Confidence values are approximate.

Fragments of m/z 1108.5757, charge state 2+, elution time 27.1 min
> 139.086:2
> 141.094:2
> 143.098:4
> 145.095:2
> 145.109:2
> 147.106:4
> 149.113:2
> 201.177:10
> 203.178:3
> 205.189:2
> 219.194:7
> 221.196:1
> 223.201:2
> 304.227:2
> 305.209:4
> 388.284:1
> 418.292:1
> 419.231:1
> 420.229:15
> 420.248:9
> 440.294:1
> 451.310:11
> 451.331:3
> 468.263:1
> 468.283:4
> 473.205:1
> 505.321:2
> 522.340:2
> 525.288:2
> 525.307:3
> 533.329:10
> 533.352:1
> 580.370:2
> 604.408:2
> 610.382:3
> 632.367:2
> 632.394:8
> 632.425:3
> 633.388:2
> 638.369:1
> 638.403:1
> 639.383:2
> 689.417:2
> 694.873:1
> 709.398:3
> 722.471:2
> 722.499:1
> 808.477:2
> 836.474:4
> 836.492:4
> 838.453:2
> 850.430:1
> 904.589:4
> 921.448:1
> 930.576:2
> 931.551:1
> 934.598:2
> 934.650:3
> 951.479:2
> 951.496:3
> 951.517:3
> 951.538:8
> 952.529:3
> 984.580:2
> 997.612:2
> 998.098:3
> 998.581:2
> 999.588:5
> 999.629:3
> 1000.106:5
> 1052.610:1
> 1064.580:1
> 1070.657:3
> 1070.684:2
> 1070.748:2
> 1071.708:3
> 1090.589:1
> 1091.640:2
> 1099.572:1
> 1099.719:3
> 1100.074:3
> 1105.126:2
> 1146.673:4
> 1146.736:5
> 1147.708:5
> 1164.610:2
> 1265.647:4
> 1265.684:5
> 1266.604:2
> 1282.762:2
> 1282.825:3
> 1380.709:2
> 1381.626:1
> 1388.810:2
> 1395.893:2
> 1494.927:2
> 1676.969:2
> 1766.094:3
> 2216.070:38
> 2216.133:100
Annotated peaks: y1 +K(itraq8) at 451.310, y2 +E at 580.370, y3 +E at 709.398, y4 +E at 838.453, y7 +TYY at 1265.647, b1 +(itraq8)-D at 420.248, b2 +I at 533.329, b3 +V at 632.394, b4 +G at 689.417, b5 +F at 836.474, b6 +N(deam) at 951.517, a2 at 505.321, a3 at 604.408, precursor-H2O++ at 1099.572, precursor-NH3++ at 1100.074, precursor at 2216.133
Putative peptide: (itraq8)-DIVGFN(deam)TYYEEEK(itraq8) (prob. 0.75); or (itraq8)-DIVGFNTYYEEEK(itraq8) with an M+1 precursor (prob. 0.15)
Deamidation and a 13C precursor both add about 1 Da.
Protein match: Uncharacterized protein (Ahy_A04g017068, A0A445D9V5); Residues: 357-369; Protein's organism: Arachis hypogaea; Measured neutral mass: 2215.137 Da

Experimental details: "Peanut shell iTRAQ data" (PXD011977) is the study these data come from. The sample was obtained from Arachis hypogaea. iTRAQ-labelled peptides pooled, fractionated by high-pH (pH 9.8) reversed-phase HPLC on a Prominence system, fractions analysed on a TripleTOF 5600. Sample conditions: run type: fraction series; material: shell; extract: high-pH reversed-phase peptide fraction; itraq channels: mixed treatment conditions. The protein sample was treated with trypsin for digestion. The instrument was TripleTOF 5600.